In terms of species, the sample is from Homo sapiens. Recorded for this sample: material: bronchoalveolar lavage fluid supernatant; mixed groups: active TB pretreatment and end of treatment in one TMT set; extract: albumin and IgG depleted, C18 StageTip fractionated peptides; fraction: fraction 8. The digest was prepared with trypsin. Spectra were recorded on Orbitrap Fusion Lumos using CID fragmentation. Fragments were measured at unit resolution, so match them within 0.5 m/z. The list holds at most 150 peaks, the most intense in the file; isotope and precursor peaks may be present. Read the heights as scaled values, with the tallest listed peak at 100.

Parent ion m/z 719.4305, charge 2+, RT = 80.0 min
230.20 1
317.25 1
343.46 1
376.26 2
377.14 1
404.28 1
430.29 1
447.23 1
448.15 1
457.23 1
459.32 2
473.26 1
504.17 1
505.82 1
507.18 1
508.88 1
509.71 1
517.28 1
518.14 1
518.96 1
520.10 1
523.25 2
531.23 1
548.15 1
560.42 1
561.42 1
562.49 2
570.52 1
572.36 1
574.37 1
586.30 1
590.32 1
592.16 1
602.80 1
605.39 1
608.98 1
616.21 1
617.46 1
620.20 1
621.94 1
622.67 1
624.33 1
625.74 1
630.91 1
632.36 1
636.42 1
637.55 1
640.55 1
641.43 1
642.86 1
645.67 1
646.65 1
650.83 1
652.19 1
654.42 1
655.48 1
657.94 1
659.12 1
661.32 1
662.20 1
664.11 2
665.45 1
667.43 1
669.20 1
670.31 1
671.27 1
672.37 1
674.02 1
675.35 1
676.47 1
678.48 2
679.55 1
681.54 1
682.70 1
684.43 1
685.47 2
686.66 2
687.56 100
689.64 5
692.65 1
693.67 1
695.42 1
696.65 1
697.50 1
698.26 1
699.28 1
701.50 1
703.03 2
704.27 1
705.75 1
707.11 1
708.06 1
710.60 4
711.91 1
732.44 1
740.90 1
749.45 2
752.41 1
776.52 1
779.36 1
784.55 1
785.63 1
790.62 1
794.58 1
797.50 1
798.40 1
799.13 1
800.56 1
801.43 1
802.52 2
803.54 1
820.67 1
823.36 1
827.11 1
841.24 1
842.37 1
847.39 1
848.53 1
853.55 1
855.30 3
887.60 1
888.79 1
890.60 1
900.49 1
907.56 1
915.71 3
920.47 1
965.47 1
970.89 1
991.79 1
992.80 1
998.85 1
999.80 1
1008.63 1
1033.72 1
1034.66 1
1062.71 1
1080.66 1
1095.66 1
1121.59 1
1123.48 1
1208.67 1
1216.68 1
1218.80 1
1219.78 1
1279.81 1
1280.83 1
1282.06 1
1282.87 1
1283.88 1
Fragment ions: 523.25 -> y2 | 802.52 -> b5 | 915.71 -> b6 | 710.60 -> precursor-H2O++ | 803.54 -> b5 13C
Putative peptide: (+229.16)-SSWVLLM(+15.99)K(+229.16) (confidence 90%)
Chemical formula: C61[13C]8H114N12[15N]2O16S | Cleavages seen: 2 of 7 | From protein: Alpha-1-antitrypsin (SERPINA1, P01009) | Position in protein: 260-267 | Neutral mass: 1436.846 Da | Specificity: one end was not made by the enzyme